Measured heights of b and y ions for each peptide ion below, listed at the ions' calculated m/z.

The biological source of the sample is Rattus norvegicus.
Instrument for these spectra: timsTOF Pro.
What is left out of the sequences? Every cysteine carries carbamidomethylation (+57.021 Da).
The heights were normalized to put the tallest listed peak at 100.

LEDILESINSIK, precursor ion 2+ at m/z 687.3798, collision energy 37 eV
243.1339: I = 87 (b2)
347.2289: I = 57 (y3)
358.1609: I = 100 (b3)
461.2718: I = 62 (y4)
471.2449: I = 44 (b4)
574.3559: I = 32 (y5)
584.3290: I = 52 (b5)
661.3879: I = 83 (y6)
790.4305: I = 51 (y7)
800.4036: I = 28 (b7)
903.5146: I = 46 (y8)
913.4877: I = 16 (b8)
1016.5986: I = 27 (y9)
1114.5626: I = 32 (b10)
1131.6256: I = 73 (y10)
1260.6682: I = 22 (y11)

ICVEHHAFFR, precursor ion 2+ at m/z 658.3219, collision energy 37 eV
274.1220: I = 35 (b2)
322.1874: I = 38 (y2)
373.1904: I = 30 (b3)
469.2558: I = 44 (y3)
502.2330: I = 53 (b4)
540.2929: I = 38 (y4)
639.2919: I = 43 (b5)
677.3518: I = 100 (y5)
814.4107: I = 64 (y6)
847.3879: I = 37 (b7)
943.4533: I = 53 (y7)
1042.5217: I = 29 (y8)

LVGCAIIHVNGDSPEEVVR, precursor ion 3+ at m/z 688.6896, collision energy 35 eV
373.2558: I = 100 (y3)
494.2407: I = 42 (y9^2)
669.3259: I = 34 (y12^2)
728.3937: I = 66 (y6)
782.4099: I = 37 (y14^2)
815.4258: I = 48 (y7)
926.4545: I = 70 (y17^2)
987.4742: I = 37 (y9)
1101.5171: I = 18 (y10)
1200.5854: I = 35 (y11)
1450.7285: I = 8 (y13)